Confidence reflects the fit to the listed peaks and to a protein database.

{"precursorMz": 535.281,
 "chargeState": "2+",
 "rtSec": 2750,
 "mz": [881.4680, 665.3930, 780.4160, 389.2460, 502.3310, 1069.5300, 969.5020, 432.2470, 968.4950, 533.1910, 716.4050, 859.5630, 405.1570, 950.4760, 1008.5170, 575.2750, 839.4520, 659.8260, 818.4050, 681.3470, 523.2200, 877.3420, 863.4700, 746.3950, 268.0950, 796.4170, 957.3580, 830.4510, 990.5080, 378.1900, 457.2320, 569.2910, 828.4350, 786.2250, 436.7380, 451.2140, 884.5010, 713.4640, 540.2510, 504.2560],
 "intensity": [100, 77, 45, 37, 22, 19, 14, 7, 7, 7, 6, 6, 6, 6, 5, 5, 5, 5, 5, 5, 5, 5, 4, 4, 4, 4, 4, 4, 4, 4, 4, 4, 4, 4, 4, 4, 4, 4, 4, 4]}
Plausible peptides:
- TSTDYLLTR 0.99
Share of listed intensity explained: 64%; Protein match: Protein mab-21-like 4 (MAB21L4, Q08AI8); Neutral mass: 1068.547 Da; Stretches of unproven order: L7-R9
Fragment matches: y3+ 389.25 | b4+ 405.16 | y4+ 502.33 | y5+ 665.39 | y6+ 780.42 | y7+ 881.47 | y8-H2O+ 950.48 | y8+ 968.50

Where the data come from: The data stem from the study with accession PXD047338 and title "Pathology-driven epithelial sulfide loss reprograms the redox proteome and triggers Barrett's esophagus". Sample source (organism): Homo sapiens. Sample details: material: esophageal biopsy. Cleaved with trypsin. Measured on timsTOF Pro 2.